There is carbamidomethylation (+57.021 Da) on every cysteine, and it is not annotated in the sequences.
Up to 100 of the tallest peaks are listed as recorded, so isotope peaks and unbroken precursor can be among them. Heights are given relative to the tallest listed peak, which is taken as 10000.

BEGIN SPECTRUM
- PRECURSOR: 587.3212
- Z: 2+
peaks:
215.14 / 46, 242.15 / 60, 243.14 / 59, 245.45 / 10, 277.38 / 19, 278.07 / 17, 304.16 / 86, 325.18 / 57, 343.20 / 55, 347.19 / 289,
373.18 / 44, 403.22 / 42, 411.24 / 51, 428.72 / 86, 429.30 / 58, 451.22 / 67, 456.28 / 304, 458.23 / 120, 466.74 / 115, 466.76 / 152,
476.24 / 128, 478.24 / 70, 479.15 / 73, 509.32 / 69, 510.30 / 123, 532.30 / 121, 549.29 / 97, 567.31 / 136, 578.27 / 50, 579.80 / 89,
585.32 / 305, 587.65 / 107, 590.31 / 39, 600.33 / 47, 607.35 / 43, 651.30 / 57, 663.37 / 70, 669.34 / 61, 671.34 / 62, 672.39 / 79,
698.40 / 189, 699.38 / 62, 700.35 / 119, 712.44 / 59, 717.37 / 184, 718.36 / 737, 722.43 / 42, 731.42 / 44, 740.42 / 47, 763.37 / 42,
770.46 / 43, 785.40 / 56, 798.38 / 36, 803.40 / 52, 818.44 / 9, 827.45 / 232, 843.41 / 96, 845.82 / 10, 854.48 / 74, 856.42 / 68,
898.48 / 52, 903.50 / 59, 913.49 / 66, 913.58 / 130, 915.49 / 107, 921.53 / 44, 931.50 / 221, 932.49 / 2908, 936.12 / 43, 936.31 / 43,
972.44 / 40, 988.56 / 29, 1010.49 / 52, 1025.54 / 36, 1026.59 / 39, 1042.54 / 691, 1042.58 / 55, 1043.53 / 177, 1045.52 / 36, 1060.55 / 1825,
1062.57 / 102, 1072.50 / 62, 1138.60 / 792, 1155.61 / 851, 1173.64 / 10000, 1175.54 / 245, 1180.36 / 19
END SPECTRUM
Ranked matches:
- IQK[hydroxyisobutyryl]ELEEAK (prob. 0.90)
Mods: hydroxyisobutyrylation on K3
Formula: C51H88N12O19
Monoisotopic mass: 1172.6289 Da
Intensity explained: 75%
Bond coverage: 6 of 8
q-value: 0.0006
From protein: Nuclear cap-binding protein subunit 1 (Ncbp1, Q3UYV9)
Protein positions: 655-663
Order not fixed by the main ion series: E7-K9
Assignments:
precursor	1173.64
y7	932.49
y8	1060.55
y6	718.36
y8-H2O	1042.54
b4	585.32
b3	456.28
y3	347.19
b6	827.45
b5	698.40
y8-NH3	1043.53
y7²⁺	466.76
b4-H2O	567.31
y4	476.24
y4-H2O	458.23
y6-H2O	700.35
b2	242.15
b8-NH3	1010.49

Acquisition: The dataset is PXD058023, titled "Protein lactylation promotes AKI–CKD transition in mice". The origin of the sample is Mus musculus. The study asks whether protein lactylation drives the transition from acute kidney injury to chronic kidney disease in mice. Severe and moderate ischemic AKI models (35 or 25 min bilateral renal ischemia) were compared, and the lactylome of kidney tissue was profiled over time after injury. Sample details: material: kidney. The protease here was trypsin. Data were collected on timsTOF Pro. Fragment peaks have been charge-reduced to 1+ wherever their charge could be determined.